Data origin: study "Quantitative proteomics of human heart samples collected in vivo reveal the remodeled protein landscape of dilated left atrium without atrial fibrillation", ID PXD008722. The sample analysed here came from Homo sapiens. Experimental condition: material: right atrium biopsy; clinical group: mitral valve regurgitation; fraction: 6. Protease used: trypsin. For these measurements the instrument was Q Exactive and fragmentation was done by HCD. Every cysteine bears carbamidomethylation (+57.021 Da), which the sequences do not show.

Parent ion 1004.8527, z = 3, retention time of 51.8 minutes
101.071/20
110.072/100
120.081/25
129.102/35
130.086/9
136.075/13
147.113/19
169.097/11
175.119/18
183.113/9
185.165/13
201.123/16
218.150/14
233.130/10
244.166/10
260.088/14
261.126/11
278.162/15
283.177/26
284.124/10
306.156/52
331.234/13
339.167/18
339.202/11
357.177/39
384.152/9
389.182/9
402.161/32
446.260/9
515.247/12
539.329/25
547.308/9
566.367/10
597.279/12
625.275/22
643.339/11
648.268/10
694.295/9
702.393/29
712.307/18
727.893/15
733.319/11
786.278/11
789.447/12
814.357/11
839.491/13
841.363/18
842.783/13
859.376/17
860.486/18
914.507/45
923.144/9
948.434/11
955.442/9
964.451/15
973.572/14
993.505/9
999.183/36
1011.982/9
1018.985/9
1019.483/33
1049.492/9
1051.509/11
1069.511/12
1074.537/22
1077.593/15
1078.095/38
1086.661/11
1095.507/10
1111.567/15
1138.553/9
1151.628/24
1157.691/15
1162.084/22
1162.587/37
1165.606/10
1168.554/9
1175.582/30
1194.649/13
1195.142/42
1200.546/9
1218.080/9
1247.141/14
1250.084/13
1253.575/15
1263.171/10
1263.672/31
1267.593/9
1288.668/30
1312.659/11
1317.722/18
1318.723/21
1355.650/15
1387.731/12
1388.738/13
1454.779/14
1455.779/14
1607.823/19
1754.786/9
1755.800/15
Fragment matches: [(101.07, "imm(Q)"), (110.07, "imm(H)"), (120.08, "imm(F)"), (129.10, "y1-H2O"), (130.09, "y1-NH3"), (147.11, "y1"), (201.12, "a2"), (218.15, "y2"), (331.23, "y3"), (339.17, "b3-H2O"), (339.20, "PLQ internal"), (357.18, "b3"), (446.26, "y4"), (547.31, "y5"), (597.28, "a5"), (625.28, "b5"), (694.30, "b6-H2O"), (712.31, "b6"), (727.89, "y13++"), (789.45, "y7"), (841.36, "b7-H2O"), (859.38, "b7"), (860.49, "y8"), (955.44, "b16-NH3++"), (973.57, "y9"), (999.18, "p-NH3+++"), (1011.98, "b17-NH3++"), (1051.51, "b9-H2O"), (1069.51, "b9"), (1077.59, "y19++"), (1078.10, "y19++ isotope"), (1086.66, "y10"), (1157.69, "y11"), (1194.65, "y21++"), (1263.17, "y22++"), (1317.72, "y12"), (1318.72, "y12 isotope"), (1454.78, "y13"), (1455.78, "y13 isotope")]
Call: EVQMHSFPLQFTLHCALLANKTDLAK
P(correct): 99%
Mods: only the fixed ones; Elemental formula: C135H214N36O38S2; Precursor mass error: +0.1 ppm; Matched intensity: 42%; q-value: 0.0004; Protein match: Leucine-rich PPR motif-containing protein, mitochondrial (LRPPRC, P42704); Protein positions: 399-424